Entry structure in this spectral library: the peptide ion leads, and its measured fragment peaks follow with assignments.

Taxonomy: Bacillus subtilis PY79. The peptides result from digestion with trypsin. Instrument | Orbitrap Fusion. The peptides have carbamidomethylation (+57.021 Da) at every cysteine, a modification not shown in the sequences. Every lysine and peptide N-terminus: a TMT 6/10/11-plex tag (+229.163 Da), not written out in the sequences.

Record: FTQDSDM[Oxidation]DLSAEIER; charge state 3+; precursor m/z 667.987
103.039(9)
120.081(11) (imm. F)
175.119(30) (y1)
230.171(29) (whole tag)
259.270(60)
262.152(12)
263.070(12) (int DM[Oxidation])
288.120(11) (int SAE)
376.277(15)
377.240(19) (b1)
393.235(12)
417.247(18) (y3)
471.221(8)
478.288(24) (b2)
488.248(20)
546.290(12) (y4)
556.299(14)
606.347(25) (b3)
616.307(9)
617.327(31) (y5)
685.342(25)
704.359(100) (y6)
721.374(60) (b4)
729.391(16)
786.391(8)
808.406(17) (b5)
814.384(30)
817.444(33) (y7)
876.460(23)
900.433(9)
905.422(13) (b6-H2O)
911.401(9)
923.433(54) (b6)
928.428(33)
932.471(27) (y8)
977.508(9)
1103.490(8)
1121.497(26) (b8-CH4SO)
1185.494(11) (b8)
1317.663(9)
Probability correct: 0.90